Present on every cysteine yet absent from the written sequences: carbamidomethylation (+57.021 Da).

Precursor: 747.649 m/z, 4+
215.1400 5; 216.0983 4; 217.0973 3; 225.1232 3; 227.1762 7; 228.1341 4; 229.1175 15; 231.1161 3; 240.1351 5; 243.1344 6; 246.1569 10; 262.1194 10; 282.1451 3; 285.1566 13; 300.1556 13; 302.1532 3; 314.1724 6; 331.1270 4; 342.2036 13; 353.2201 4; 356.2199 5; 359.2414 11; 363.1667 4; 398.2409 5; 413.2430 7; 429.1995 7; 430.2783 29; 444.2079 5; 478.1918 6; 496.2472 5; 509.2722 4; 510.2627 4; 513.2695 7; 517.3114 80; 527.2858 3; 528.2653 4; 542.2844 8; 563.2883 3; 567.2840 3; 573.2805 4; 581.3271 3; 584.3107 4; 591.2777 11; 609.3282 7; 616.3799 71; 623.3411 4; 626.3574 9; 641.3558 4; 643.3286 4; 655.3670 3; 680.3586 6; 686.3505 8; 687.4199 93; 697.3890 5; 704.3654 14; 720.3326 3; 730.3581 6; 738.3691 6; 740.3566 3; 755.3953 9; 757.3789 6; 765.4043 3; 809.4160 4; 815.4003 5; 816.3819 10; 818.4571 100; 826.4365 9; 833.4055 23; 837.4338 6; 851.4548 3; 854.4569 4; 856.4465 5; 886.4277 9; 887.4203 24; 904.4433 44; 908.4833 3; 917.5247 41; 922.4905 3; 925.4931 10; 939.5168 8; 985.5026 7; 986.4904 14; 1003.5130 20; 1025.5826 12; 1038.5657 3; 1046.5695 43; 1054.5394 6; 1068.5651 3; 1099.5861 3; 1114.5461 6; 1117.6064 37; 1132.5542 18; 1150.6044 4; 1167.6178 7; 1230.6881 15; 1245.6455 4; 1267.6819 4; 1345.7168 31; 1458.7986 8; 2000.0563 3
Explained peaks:
y8 818.4571
y7 687.4199
y5 517.3114
y6 616.3799
b8 904.4433
y10 1046.5695
y9 917.5247
y11 1117.6064
y13 1345.7168
y4 430.2783
b8-NH3 887.4203
b7 833.4055
b9 1003.5130
b10 1132.5542
y12 1230.6881
int DL 229.1175
b9-NH3 986.4904
b6 704.3654
int EAV 300.1556
int DLL 342.2036
int LGN 285.1566
b5 591.2777
y3 359.2414
b2 262.1194
y2 246.1569
b7-NH3 816.3819
b8-H2O 886.4277
b6-H2O 686.3505
y14 1458.7986
int LEAV 413.2430
int LL 227.1762
int EAVE 429.1995
b9-H2O 985.5026
int LEA 314.1724
b4 478.1918
b10-H2O 1114.5461
int LE 243.1344
int LGNL 398.2409
int LLE 356.2199
int NTDL 444.2079
b7-H2O 815.4003
int LE-CO 215.1400
int NT 216.0983
int NTD 331.1270
b3 363.1667
b11 1245.6455
int NL 228.1341
int VM 231.1161
int LE-H2O 225.1232
int EAV-H2O 282.1451
int VMA 302.1532
y11-H2O 1099.5861
Top candidate: FNTDLLEAVELGNLLDLAEVMAVSALAR - 0.99
Formula: C132H219N33O43S; Calculated mass: 2986.5685 Da; Intensity explained: 80%; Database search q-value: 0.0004; Source protein: Succinate dehydrogenase flavoprotein subunit (sdhA2, A0ABY3Z053); Taxon: Streptomyces rimosus; Neutral mass: 2986.567 Da

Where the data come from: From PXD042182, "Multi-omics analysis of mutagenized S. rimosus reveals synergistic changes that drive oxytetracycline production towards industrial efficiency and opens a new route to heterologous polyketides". Species sampled: Streptomyces rimosus subsp. rimosus. Protease used: trypsin. The instrument was Q Exactive HF. Where isotope peaks gave a fragment's charge, it was converted to its singly charged m/z.